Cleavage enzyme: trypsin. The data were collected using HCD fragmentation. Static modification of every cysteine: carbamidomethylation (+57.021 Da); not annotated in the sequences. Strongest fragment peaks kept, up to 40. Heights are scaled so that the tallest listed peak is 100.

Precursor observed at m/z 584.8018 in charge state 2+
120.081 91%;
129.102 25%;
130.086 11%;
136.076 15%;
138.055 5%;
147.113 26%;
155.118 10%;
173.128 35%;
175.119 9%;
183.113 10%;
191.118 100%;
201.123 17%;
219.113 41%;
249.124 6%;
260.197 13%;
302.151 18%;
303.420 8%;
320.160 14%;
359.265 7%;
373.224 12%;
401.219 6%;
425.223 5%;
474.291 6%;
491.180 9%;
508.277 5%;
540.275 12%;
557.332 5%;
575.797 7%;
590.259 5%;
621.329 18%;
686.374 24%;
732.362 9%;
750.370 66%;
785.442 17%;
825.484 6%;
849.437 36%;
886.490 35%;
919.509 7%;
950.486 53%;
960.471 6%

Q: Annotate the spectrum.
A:
147.11  y1
260.20  y2
359.27  y3
474.29  y4
621.33  y5
750.37  y6
849.44  y7
425.22  y7 2+
950.49  y8
219.11  b2
320.16  b3
129.10  y1-H2O
130.09  y1-NH3
557.33  y5-CH4SO
686.37  y6-CH4SO
732.36  y6-H2O
785.44  y7-CH4SO
886.49  y8-CH4SO
540.28  y9-H2O 2+
302.15  b3-H2O
401.22  b4-H2O
191.12  a2
575.80  p-H2O 2+
173.13  internal TV-CO
183.11  internal TV-H2O
201.12  internal TV
249.12  internal FT
491.18  internal VEM[Oxidation]D
120.08  imm F

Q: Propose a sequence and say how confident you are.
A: AFTVEM[Oxidation]DVIK, 99%

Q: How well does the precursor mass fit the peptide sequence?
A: The expected m/z is 584.7996, making the error +3.8 ppm.

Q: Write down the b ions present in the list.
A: b2 and b3.

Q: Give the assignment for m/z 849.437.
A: The peak at m/z 849.437 is y7: the last 7 residues (VEMDVIK), charge 1+.

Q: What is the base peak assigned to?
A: You are looking at a2 at m/z 191.118, which corresponds to the first 2 residues (AF), charge 1+, minus CO.